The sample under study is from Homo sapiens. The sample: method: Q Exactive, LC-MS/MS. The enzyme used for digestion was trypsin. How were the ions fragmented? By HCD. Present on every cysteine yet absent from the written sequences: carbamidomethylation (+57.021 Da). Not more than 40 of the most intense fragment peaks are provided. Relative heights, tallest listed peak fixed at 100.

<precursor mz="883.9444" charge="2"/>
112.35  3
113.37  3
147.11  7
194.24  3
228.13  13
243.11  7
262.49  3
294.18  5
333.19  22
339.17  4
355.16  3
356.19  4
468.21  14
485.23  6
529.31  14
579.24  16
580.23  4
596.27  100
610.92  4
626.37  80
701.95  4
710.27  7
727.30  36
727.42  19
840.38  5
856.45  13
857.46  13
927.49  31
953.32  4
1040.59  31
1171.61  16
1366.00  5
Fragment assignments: 147.11 = y1; 228.13 = internal-LN; 243.11 = internal-NQ; 294.18 = internal-PPV; 333.19 = y2; 356.19 = internal-LNQ; 468.21 = b4; 485.23 = internal-ELNQ; 529.31 = y4; 579.24 = b5-17; 596.27 = b5; 626.37 = y5; 710.27 = b6-17; 727.30 = b6; 727.42 = y6; 840.38 = b7; 856.45 = y7; 927.49 = y8; 1040.59 = y9; 1171.61 = y10
Ranked matches:
1. (pyro)-QELNQMLAETPPVWK (99%)
Modified residues: cyclisation to pyroglutamate on the N-terminus
Calculated monoisotopic mass: 1765.8709 Da
Mass error: +1.9 ppm
Intensity explained: 89%
Backbone bonds with an ion: 10 of 14
Protein's organism: Homo sapiens